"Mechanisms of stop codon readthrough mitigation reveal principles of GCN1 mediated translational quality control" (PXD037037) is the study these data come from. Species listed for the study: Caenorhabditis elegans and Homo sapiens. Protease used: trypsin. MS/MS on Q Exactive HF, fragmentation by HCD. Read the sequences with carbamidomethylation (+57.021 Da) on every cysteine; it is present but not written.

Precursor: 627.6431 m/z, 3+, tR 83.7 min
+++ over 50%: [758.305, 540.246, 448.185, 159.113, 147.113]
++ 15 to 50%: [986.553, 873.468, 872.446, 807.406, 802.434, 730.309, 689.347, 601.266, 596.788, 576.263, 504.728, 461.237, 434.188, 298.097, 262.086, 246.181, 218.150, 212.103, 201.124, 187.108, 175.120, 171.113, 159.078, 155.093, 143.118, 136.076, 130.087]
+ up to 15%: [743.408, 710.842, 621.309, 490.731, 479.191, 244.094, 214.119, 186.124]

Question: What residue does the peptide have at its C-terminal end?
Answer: The residue is lysine (K).

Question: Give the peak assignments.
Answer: [(130.087, "y1-NH3+"), (147.113, "y1+"), (201.124, "y2-NH3+"), (218.150, "y2+"), (244.094, "int. NE"), (298.097, "b2+"), (448.185, "b8++"), (461.237, "y4+"), (504.728, "b9++"), (540.246, "b10++"), (576.263, "y5+"), (596.788, "b11++"), (689.347, "y6+"), (710.842, "b13++"), (730.309, "a7+"), (758.305, "b7+"), (802.434, "y7+"), (873.468, "y8+"), (986.553, "y9+")]

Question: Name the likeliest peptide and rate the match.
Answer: HCQGFGAHLAIIDNEAK
Certainty: 99%